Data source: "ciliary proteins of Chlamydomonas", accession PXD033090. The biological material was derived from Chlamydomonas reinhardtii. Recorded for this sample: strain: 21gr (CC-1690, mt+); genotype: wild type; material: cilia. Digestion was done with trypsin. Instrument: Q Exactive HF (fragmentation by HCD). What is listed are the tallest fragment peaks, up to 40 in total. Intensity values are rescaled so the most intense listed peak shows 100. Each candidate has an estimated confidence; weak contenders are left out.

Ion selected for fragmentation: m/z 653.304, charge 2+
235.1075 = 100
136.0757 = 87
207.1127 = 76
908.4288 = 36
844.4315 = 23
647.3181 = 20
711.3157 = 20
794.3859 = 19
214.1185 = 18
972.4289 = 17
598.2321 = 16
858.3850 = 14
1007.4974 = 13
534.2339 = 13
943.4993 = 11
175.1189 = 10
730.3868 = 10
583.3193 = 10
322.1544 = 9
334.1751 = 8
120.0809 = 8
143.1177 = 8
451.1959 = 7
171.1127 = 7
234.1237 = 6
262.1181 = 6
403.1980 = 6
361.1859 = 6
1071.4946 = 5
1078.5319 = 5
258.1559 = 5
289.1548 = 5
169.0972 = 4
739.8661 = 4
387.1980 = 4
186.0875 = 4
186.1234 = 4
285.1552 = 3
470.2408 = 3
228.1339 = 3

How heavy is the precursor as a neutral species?
With 1.00728 as the proton mass, (m/z − 1.00728) × 2 = 1304.593 Da.

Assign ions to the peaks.
175.1189 y1; 322.1544 y2; 451.1959 y3; 598.2321 y4; 711.3157 y5; 858.3850 y6; 972.4289 y7; 1071.4946 y8; 235.1075 b2; 334.1751 b3; 258.1559 y2-CH4SO; 387.1980 y3-CH4SO; 534.2339 y4-CH4SO; 647.3181 y5-CH4SO; 794.3859 y6-CH4SO; 908.4288 y7-CH4SO; 1007.4974 y8-CH4SO; 1078.5319 y9-CH4SO; 207.1127 a2; 143.1177 internal AV-CO; 171.1127 internal AV; 186.1234 internal VN-CO; 214.1185 internal VN; 234.1237 internal NF-CO; 262.1181 internal NF; 285.1552 internal AVN; 361.1859 internal VNF; 120.0809 immonium F; 136.0757 immonium Y

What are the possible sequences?
- YAVNFLM[+15.9949]EM[+15.9949]R	99%

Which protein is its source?
Flagellar associated protein (CHLRE_14g614850v5, A0A2K3CXH6), residues 1716 to 1725.

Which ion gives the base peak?
The peak at m/z 235.1075 belongs to b2, i.e. the first 2 residues (YA), charge 1+.

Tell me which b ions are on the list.
b2 and b3.

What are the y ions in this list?
y1, y2, y3, y4, y5, y6, y7 and y8.